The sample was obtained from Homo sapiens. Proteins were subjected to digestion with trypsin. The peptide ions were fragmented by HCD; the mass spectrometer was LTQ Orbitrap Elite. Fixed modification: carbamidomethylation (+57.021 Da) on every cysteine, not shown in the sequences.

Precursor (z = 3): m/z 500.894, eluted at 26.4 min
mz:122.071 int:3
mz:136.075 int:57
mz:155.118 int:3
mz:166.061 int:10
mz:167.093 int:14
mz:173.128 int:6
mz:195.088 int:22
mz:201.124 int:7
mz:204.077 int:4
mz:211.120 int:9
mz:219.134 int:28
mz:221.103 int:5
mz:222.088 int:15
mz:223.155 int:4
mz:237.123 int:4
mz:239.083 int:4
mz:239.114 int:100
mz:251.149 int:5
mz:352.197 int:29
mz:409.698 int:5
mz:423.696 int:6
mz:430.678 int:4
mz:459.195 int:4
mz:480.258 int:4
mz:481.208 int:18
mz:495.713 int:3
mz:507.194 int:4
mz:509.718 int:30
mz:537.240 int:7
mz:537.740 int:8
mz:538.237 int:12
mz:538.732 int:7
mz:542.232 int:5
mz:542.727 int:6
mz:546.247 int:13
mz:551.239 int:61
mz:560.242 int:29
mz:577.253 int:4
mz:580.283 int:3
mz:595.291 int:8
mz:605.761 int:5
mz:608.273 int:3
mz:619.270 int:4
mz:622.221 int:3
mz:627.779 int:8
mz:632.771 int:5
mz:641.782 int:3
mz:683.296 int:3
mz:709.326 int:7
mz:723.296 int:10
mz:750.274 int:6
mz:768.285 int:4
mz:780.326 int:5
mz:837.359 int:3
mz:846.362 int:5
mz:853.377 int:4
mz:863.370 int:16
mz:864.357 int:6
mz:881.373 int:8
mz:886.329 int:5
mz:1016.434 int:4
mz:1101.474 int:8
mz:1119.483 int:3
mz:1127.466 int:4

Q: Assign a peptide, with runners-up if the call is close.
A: THIQDNHDGTYTV [firm]

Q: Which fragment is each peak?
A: 136.08 (imm Y), 201.12 (y_2-H2O+), 211.12 (a_2+), 219.13 (y_2+), 221.10 (b_2-H2O+), 223.16 (int(HI-CO)), 239.11 (b_2+), 251.15 (int(HI)), 352.20 (b_3+), 423.70 (b_7++), 480.26 (b_4+), 481.21 (b_8++), 509.72 (b_9++), 551.24 (b_10-H2O++), 560.24 (b_10++), 595.29 (b_5+), 632.77 (b_11-H2O++), 641.78 (b_11++), 683.30 (b_12-H2O++), 709.33 (b_6+), 1101.47 (b_10-H2O+), 1119.48 (b_10+)

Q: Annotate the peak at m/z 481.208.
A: m/z 481.208 is identified as b_8++, representing the first 8 residues (THIQDNHD), charge 2+.

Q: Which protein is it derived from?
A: Filamin-A (FLNA, P21333), residues 1594 to 1606.